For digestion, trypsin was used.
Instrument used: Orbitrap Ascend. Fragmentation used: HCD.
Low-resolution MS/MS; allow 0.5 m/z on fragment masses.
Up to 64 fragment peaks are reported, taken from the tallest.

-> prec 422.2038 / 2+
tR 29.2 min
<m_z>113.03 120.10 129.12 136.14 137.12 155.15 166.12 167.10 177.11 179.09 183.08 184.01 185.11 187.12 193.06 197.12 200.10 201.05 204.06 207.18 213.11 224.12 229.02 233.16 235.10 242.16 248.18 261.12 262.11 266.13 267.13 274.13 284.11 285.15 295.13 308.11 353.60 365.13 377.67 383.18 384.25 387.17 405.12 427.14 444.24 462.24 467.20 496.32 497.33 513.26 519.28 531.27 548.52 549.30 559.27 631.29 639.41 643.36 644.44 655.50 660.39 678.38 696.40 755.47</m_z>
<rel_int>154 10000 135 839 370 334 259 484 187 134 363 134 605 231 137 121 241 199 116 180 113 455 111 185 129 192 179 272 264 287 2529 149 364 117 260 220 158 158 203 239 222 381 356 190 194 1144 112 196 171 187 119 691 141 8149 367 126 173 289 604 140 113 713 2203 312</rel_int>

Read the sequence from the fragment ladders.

For the precursor at m/z 422.2038 in charge state 2+, the neutral mass is 842.393 Da.

For the y series, read from the C-terminus and start from water plus a proton (19.018):
y? 185.11: +166.09 = a gap that this step does not resolve
y? 405.12: +220.01 = a gap consistent with G + Y
y? 462.24: +57.12 = G
y? 549.30: +87.06 = S
y? 696.40: +147.10 = F
From the final y ion to the full peptide (MH+): 147.00 = F

Reading, N- to C-terminus: FFSG[220.01 Da][166.09 Da] (unresolved stretches are given as masses).

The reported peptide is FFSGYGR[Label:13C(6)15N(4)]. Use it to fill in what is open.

The gap of 220.01 is YG, calculated 220.085.
The gap of 166.09 is R[Label:13C(6)15N(4)], calculated 166.109.
Peptide mass: 842.395 Da (calculated).

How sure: almost certain, 99%
Interpreted peaks:
Imm-Y 136.14
y1-H2O 167.10
y1 185.11
y2-H2O 224.12
a2 267.13
b2 295.13
y3-H2O 387.17
y3 405.12
y4 462.24
y5-H2O 531.27
y5 549.30
y6-H2O 678.38
y6 696.40